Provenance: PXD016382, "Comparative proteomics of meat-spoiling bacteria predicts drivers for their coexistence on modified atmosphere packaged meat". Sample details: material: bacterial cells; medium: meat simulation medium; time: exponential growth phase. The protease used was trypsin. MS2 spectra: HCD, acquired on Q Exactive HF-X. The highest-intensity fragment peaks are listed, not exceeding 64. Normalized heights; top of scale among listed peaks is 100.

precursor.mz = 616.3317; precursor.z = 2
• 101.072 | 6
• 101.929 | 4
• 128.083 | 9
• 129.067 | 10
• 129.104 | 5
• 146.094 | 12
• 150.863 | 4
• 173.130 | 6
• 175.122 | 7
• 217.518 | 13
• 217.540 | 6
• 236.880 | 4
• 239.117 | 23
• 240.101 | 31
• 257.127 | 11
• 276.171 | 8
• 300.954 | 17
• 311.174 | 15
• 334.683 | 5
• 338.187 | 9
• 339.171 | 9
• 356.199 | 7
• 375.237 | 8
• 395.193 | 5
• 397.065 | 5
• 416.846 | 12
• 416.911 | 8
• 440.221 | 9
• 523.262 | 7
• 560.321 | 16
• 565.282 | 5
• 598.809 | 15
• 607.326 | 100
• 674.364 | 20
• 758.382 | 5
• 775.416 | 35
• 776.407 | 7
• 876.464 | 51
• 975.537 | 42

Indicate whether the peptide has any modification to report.
Negative.

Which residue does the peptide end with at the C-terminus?
The residue is arginine (R).

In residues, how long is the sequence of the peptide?
Peptide length = 11 residues.

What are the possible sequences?
QQVTTNGQVTR
Estimated confidence: 0.99

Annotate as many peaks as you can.
101.07 = a1 | 175.12 = y1 | 239.12 = b2-H2O | 240.10 = b2-NH3 | 257.13 = b2 | 276.17 = y2 | 338.19 = b3-H2O | 339.17 = b3-NH3 | 356.20 = b3 | 375.24 = y3 | 440.22 = b4-NH3 | 560.32 = y5 | 607.33 = parent-H2O++ | 674.36 = y6 | 758.38 = y7-NH3 | 775.42 = y7 | 876.46 = y8 | 975.54 = y9

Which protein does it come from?
DUF4479 and tRNA-binding domain-containing protein (KII88_01040, A0AB35FX20, Leuconostoc gelidum), residues 25 to 35 (not unique: other genes encoding it, 3).